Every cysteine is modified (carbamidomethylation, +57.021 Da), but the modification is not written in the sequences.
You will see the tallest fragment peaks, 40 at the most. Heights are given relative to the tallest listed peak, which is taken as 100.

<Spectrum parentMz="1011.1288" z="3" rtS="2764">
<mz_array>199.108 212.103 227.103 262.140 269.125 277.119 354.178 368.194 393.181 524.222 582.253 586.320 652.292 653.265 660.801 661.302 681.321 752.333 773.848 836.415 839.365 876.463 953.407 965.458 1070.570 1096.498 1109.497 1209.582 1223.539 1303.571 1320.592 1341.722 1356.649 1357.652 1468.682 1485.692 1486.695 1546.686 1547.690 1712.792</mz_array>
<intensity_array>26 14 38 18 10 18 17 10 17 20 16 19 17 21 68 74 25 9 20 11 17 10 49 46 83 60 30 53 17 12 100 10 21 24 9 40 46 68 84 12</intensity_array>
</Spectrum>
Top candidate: KTENISYEMLFEPEPNGVNSVEMMDK
Certainty: 0.99
Other candidates: none in contention
Modifications: none
Explained intensity: 86%
Bonds covered: 17 of 25
Protein: Pleckstrin homology domain-containing family A member 5 (PLEKHA5, Q9HAU0)
Neutral mass: 3030.365 Da
Peak annotations:
199.11,int(EP-CO)
212.10,int(PN)
227.10,int(EP)
262.14,y(2)
269.13,int(PNG)
277.12,int(FE)
368.19,int(PNGV)
393.18,y(3)
524.22,y(4)
586.32,b(5)
652.29,y(12)-NH3++
653.27,y(5)
660.80,y(12)++
661.30,y(12)++ M+1
752.33,y(6)
773.85,y(14)++
836.42,b(7)
839.37,y(7)
953.41,y(8)
965.46,b(8)
1096.50,b(9)
1109.50,y(10)
1209.58,b(10)
1223.54,y(11)
1303.57,y(12)-NH3
1320.59,y(12)
1356.65,b(11)
1357.65,b(11) M+1
1485.69,b(12)
1486.70,b(12) M+1
1546.69,y(14)
1547.69,y(14) M+1

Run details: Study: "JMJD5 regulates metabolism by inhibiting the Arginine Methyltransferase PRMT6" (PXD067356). Species listed for the study: Homo sapiens and Mus musculus. The peptides come from proteins digested with trypsin. The fragmentation method was HCD, and the measurements were made on Orbitrap Fusion Lumos.